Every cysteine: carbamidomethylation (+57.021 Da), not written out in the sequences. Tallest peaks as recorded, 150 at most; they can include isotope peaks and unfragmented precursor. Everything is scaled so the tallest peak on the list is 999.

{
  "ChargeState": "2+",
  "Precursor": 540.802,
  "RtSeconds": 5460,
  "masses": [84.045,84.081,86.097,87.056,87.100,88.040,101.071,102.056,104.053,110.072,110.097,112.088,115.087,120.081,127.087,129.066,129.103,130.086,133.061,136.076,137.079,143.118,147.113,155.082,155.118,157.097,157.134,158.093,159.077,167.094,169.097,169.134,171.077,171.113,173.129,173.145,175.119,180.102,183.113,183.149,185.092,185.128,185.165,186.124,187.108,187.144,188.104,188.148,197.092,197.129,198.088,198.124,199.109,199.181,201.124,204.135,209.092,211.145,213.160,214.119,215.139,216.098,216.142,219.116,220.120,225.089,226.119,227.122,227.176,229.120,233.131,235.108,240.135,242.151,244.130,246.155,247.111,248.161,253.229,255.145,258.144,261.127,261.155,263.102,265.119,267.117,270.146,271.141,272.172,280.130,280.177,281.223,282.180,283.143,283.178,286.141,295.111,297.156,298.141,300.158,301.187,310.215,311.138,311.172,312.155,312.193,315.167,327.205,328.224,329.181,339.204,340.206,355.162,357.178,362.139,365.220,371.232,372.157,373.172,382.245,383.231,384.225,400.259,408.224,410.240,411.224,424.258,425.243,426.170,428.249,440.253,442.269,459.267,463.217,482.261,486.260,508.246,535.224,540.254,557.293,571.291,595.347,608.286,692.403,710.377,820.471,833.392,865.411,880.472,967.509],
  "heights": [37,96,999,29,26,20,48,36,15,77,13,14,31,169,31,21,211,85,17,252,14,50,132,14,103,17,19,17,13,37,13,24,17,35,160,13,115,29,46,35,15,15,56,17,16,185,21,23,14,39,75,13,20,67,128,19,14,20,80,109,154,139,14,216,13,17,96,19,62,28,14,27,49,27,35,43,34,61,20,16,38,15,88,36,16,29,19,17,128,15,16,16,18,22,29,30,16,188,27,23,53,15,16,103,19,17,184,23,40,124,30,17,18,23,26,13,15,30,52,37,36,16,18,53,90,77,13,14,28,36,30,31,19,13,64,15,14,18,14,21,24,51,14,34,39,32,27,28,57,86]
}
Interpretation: ISGLDIAYTK, probability 0.99
Molecular formula: C49H81N11O16; Calculated monoisotopic mass: 1079.5863 Da; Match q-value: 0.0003; Protein's organism: Caenorhabditis elegans; Observed mass: 1079.589 Da
Peak assignments:
86.10,imm(L/I)
136.08,imm(Y)
129.10,y1-H2O
173.13,a2
147.11,y1
201.12,b2
84.08,imm(K-NH3)
967.51,y9
130.09,y1-NH3
411.22,y3
482.26,y4
248.16,y2
880.47,y8
373.17,int(SGLD)
595.35,y5
240.14,b3-H2O
183.11,b2-H2O
710.38,y6
258.14,b3
286.14,int(GLD)
87.10,imm(L/I) M+1
300.16,int(DIA)
88.04,imm(D)
371.23,b4
486.26,b5
137.08,imm(Y) M+1
463.22,int(DIAY)

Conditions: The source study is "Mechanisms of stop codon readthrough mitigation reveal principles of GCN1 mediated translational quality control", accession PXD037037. Organisms in this study: Caenorhabditis elegans and Homo sapiens. For digestion, trypsin was used. Mass spectrometer: Q Exactive HF. Fragmentation method: HCD.